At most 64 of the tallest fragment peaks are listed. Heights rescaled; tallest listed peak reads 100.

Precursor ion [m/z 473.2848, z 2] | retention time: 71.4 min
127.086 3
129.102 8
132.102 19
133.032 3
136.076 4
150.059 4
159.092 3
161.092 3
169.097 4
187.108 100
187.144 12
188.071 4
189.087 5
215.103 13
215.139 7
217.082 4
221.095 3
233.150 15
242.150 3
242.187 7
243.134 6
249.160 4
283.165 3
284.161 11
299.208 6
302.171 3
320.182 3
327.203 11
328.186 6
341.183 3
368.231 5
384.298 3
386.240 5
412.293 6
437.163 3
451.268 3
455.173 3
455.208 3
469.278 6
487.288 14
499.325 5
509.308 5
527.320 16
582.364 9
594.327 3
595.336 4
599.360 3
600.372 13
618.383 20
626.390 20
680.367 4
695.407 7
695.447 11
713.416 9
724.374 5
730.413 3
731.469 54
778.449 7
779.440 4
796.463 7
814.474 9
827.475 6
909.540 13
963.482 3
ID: DVIKAVSTI
How sure: 99%
Mods: none
Elemental formula: C42H76N10O14
Theoretical neutral mass: 944.5542 Da
Species: Homo sapiens
Order not fixed by the main ion series: D1-V2, K4-A5
Matched peaks:
127.086 3 ?
129.102 8 ?
132.102 19 y1
133.032 3 ?
136.076 4 ?
150.059 4 ?
159.092 3 ?
161.092 3 int. ST-28
169.097 4 ?
187.108 100 a2
187.144 12 ?
188.071 4 ?
189.087 5 int. ST
215.103 13 b2
215.139 7 y2-18
217.082 4 ?
221.095 3 ?
233.150 15 y2
242.150 3 ?
242.187 7 int. IK
243.134 6 ?
249.160 4 ?
283.165 3 ?
284.161 11 ?
299.208 6 int. KAV
302.171 3 y3-18
320.182 3 y3
327.203 11 ?
328.186 6 b3
341.183 3 ?
368.231 5 ?
384.298 3 ?
386.240 5 int. KAVS
412.293 6 int. VIKA
437.163 3 ?
451.268 3 ?
455.173 3 ?
455.208 3 ?
469.278 6 ?
487.288 14 ?
499.325 5 a5
509.308 5 b5-18
527.320 16 b5
582.364 9 ?
594.327 3 ?
595.336 4 ?
599.360 3 ?
600.372 13 y6-18
618.383 20 y6
626.390 20 b6
680.367 4 ?
695.407 7 b7-18
695.447 11 ?
713.416 9 b7
724.374 5 ?
730.413 3 ?
731.469 54 y7
778.449 7 ?
779.440 4 ?
796.463 7 b8-18
814.474 9 b8
827.475 6 ?
909.540 13 ?
963.482 3 ?

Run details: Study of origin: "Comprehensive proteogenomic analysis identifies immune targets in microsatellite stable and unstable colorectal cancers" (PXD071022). This sample is of Homo sapiens origin. No protease was used to prepare these peptides. Measurements were performed with Orbitrap Ascend as the instrument.